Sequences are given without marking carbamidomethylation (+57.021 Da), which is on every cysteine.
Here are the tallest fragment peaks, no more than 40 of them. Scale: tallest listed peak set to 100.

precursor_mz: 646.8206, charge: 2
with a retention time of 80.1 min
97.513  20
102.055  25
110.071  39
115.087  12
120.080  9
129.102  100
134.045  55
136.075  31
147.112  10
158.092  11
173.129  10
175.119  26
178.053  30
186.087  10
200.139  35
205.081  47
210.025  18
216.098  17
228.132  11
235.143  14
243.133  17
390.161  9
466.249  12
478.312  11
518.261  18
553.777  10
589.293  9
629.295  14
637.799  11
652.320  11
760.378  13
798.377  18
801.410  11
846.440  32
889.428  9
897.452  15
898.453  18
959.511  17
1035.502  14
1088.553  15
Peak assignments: imm E = 102.06, y1 = 134.05, imm Y = 136.08, b2 = 200.14, y2 = 205.08, int KPYE = 518.26, b5 = 589.29, b6-NH3 = 629.30, b8 = 846.44, b9 = 959.51, b10 = 1088.55
Proposed peptide: AKPYEGSILEAD - secure, 99%
Modifications: none; Precursor error: -2.3 ppm; Explained intensity: 37%; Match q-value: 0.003; Taxon: Homo sapiens; Precursor neutral mass: 1291.627 Da; Specificity: one end was not made by the enzyme; Residues the ladder does not order: A1-K2, P3-E5, G6-I8

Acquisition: The study covers Homo sapiens and Mus musculus. Proteolysis: trypsin. Acquisition was done on Q Exactive.